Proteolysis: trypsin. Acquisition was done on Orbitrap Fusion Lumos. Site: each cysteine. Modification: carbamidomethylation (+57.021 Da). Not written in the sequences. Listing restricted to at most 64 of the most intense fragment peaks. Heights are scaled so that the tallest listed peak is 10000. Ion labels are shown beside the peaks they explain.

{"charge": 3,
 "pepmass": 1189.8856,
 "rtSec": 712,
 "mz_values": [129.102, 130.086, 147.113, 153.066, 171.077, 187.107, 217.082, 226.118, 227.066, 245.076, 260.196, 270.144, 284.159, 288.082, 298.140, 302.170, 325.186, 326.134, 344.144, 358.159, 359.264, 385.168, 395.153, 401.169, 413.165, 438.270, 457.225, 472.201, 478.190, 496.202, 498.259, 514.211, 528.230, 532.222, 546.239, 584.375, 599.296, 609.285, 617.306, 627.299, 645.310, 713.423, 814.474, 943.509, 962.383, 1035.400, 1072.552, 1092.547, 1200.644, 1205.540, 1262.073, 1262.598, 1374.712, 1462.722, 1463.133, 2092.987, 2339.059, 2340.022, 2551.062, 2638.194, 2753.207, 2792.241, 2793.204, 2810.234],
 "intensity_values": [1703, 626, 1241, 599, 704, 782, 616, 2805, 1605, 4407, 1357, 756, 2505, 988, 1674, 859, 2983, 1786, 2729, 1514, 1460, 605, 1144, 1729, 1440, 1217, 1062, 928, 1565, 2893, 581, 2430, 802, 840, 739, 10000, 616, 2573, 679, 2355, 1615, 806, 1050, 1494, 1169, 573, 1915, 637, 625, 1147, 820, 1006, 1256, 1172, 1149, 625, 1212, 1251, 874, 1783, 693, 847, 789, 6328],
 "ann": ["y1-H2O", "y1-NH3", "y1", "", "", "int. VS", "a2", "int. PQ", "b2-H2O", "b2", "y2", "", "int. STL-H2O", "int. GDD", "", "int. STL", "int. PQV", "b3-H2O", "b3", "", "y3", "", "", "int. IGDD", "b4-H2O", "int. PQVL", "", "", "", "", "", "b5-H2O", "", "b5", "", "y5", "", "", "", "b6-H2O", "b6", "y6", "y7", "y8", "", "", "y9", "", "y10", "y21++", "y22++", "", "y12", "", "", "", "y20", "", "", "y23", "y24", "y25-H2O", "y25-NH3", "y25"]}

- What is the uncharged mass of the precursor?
  3566.635 Da; that is (m/z − 1.00728) times 3.

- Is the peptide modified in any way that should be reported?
  None.

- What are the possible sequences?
  EDVSTLIGDDLASCKDETDESSKEETEPQVLK
Assignment confidence: secure